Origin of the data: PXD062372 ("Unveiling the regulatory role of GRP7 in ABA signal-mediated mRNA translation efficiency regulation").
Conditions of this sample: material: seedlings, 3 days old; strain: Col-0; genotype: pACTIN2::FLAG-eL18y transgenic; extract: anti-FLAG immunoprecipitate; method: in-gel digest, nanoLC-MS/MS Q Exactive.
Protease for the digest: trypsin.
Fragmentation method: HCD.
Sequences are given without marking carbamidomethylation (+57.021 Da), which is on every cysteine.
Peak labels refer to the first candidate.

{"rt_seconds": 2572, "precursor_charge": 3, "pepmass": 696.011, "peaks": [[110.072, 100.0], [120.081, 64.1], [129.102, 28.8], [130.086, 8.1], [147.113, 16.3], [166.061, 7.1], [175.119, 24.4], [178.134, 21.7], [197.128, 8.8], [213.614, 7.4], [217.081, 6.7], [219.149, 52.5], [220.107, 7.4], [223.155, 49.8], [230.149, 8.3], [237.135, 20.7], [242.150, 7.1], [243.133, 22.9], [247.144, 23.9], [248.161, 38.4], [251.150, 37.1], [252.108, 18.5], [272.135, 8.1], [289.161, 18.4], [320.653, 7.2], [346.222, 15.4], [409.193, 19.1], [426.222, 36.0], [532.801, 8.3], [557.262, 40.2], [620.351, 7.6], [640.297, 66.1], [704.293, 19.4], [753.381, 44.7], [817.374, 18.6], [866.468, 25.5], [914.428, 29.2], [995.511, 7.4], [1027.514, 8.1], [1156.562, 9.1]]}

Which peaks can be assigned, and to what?
110.072 (imm. H); 120.081 (imm. F); 175.119 (y_1); 213.614 (y_3(2+)); 217.081 (int SE); 219.149 (a_2); 237.135 (int VH); 243.133 (int EL); 247.144 (b_2); 252.108 (int HN); 272.135 (y_2-NH3); 289.161 (y_2); 409.193 (y_6(2+)); 426.222 (y_3); 557.262 (y_4); 640.297 (y_5-CH4SO); 704.293 (y_5); 753.381 (y_6-CH4SO); 817.374 (y_6); 866.468 (y_7-CH4SO); 914.428 (b_8); 995.511 (y_8-CH4SO); 1027.514 (b_9); 1156.562 (b_10)

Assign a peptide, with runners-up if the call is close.
FVVHNTSELELLM(ox)MHNR
Probability: 95%

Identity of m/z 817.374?
What appears at m/z 817.374 is y_6, namely the last 6 residues (LMMHNR), charge 1+.

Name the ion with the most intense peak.
Ion: imm. H. m/z: 110.072. Corresponds to the immonium ion of histidine.

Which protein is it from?
Large ribosomal subunit protein eL32z (RPL32A, P49211), residues 75 to 91.